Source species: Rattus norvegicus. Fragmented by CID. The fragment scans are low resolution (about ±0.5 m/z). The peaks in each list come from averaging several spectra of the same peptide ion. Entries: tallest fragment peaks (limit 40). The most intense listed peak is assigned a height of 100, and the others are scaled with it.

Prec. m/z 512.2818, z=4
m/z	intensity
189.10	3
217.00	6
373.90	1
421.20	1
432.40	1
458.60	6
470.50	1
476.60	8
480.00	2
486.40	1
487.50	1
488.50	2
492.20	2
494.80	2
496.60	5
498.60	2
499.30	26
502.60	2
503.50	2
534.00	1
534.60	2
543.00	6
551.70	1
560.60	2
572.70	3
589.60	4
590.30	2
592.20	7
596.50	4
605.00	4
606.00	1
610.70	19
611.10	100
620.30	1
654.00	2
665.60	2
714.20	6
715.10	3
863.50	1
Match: SEGM(ox)AKPPLQQPSPKPIPK
Posterior probability: 99%
Could also be: none close
Cleavages seen: 7 of 18; Order not fixed by the main ion series: G3-M4, P8-Q10, Q11-K19
Assigned peaks:
* 189.10 = a2
* 217.00 = b2
* 476.60 = y13^3
* 492.20 = b5
* 496.60 = y9^2
* 543.00 = y15^3
* 611.10 = y17^3
* 654.00 = y18^3
* 665.60 = y12^2
* 714.20 = y13^2